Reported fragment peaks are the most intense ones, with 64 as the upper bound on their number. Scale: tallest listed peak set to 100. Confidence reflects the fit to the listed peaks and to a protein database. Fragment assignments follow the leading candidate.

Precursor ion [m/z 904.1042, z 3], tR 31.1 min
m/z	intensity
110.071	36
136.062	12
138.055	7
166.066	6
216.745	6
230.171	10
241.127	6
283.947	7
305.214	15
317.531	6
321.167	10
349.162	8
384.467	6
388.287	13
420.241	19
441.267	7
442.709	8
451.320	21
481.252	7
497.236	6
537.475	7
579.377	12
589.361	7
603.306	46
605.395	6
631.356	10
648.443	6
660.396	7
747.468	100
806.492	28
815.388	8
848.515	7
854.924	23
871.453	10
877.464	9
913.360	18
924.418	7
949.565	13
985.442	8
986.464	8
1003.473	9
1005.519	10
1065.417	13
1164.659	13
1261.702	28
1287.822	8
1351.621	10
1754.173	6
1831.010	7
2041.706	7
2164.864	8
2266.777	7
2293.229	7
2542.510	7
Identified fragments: 110.071 (imm. H) | 305.214 (cleaved tag) | 349.162 (int(PNH)) | 420.241 (b1) | 451.320 (y1) | 579.377 (y2) | 603.306 (b3-H3PO4) | 631.356 (y9^2) | 747.468 (y4) | 815.388 (b5-H3PO4) | 848.515 (y5) | 913.360 (b5) | 949.565 (y6) | 1003.473 (b7-H3PO4) | 1005.519 (y16^2) | 1164.659 (y8) | 1261.702 (y9) | 1351.621 (b10-H3PO4)
Suggested sequence: (+304.21)-DNS(+79.97)PDSTPNHPSQTTPAQK(+304.21) (prob. 0.99)
Theoretical neutral mass: 2709.2892 Da
Mass error: +0.6 ppm
Cleavages seen: 10 of 18
Protein: Ankyrin repeat domain-containing protein 12 (ANKRD12, Q6UB98)
Observed mass: 2709.291 Da

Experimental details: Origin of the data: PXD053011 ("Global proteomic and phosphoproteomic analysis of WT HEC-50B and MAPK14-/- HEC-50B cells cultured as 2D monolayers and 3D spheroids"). Species: Homo sapiens. Recorded for this sample: strain: HEC-50B; material: cells; time: 12 days culture; extract: phosphopeptides (Fe-NTA enrichment); mixed conditions: wild type and MAPK14 knockout, 2D monolayer and 3D spheroid; fraction: 1. The enzyme used for digestion was trypsin. Fragmentation: HCD; instrument: Orbitrap Exploris 480.